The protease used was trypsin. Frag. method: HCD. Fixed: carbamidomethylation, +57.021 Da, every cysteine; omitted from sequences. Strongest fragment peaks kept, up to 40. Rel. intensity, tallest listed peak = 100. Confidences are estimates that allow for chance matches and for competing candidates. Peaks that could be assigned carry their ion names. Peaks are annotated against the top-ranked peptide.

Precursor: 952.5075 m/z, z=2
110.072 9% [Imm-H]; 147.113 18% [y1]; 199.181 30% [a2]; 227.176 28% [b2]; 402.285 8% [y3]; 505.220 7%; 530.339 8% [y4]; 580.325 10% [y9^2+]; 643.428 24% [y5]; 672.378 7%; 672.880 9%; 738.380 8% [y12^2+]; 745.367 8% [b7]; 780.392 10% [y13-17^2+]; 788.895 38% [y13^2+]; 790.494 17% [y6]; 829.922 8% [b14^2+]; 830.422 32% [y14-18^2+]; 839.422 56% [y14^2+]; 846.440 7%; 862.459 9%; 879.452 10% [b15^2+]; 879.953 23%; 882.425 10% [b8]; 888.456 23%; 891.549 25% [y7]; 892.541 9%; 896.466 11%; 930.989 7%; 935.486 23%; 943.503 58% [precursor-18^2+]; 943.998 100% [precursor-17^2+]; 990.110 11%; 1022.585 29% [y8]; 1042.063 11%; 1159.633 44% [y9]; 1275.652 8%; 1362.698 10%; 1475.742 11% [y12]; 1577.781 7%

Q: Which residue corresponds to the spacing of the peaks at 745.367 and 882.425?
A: Observed difference: 137.058. Matching residue: histidine (H). Residue mass: 137.059.

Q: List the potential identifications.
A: LLTTNSDHMTFLQRVK
Posterior probability: 99%

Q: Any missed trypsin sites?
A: The count is 1, after R14.

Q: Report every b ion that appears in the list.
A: b2, b7, b8, b14 and b15.

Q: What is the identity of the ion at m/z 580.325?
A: m/z 580.325 is due to y9^2+, that is, the last 9 residues (HMTFLQRVK), charge 2+.